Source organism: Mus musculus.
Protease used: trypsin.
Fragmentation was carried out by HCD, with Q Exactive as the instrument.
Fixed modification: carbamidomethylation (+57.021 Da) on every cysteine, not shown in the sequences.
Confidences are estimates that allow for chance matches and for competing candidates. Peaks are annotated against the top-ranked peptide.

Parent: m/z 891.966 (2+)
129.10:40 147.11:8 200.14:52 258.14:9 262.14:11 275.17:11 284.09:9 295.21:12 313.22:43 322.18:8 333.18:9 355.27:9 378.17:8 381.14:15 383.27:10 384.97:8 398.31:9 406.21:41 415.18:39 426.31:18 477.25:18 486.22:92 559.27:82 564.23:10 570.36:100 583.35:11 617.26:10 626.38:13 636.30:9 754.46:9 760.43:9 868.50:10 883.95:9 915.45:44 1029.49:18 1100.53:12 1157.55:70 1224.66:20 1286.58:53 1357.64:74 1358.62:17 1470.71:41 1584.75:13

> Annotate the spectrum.
y1 (147.11); y2 (262.14); y3 (333.18); y5 (559.27); y9 (915.45); y10 (1029.49); y11 (1100.53); y12 (1157.55); y13 (1286.58); y14 (1357.64); y15 (1470.71); b2 (200.14); b3 (313.22); b4 (426.31); b6 (626.38); b9 (868.50); b13 (1224.66); y1-H2O (129.10); b3-H2O (295.21); internal KII (355.27)

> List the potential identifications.
AKIIAEGANGPTTPEADK, probability 99%

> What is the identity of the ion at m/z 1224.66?
m/z 1224.66 corresponds to b13, i.e. the first 13 residues (AKIIAEGANGPTT), charge 1+.

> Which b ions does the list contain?
b2, b3, b4, b6, b9 and b13.